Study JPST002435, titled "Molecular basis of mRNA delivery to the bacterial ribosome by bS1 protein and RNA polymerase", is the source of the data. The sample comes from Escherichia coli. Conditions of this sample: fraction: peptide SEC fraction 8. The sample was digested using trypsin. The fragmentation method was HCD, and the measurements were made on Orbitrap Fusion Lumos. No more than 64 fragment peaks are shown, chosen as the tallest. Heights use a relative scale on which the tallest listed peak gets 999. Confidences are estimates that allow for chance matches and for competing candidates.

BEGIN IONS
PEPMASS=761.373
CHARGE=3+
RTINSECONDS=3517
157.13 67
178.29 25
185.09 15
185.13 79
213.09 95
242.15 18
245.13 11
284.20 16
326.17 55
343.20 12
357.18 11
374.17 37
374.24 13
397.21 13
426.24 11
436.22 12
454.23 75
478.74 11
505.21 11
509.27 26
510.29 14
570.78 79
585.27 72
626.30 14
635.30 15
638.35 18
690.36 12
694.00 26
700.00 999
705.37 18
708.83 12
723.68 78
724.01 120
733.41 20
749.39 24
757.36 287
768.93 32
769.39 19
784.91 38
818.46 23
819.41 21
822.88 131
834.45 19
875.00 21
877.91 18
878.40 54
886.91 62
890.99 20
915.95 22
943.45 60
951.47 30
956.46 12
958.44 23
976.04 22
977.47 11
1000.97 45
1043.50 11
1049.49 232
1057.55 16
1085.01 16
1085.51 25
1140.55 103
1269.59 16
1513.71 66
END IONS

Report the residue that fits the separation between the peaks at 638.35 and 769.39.
The peaks are 131.04 apart, matching methionine (M) with residue mass 131.04.

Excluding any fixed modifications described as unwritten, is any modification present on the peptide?
No, nothing to report.

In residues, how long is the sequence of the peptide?
Length: 20 residues.

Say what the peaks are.
y3 (374.24), y6 (690.36), y7 (819.41), y8 (956.46), y8++ (478.74), y9 (1043.50), y10 (1140.55), y10++ (570.78), y11 (1269.59), y11++ (635.30), y12++ (708.83), y13 (1513.71), y13++ (757.36), y14++ (822.88), y15++ (886.91), y16++ (943.45), y17++ (1000.97), y18++ (1049.49), y18+++ (700.00), y19++ (1085.01), y19+++ (723.68), b2 (185.13), b4 (397.21), b5 (510.29), b6 (638.35), b7 (769.39), y11-H2O++ (626.30), y15-H2O++ (877.91), y15-NH3++ (878.40), a2 (157.13), int. PS (185.09), int. PD (213.09), int. LQ (242.15), int. PF (245.13), int. PDL (326.17), int. DLQ (357.18), int. PFE (374.17), int. PDLQ (454.23), int. MPFE (505.21), int. PDLQM (585.27), y19+++ isotope (724.01), y19++ isotope (1085.51)

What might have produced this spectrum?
{"IAPDLQMPFEPSHENMANLK": "99%"}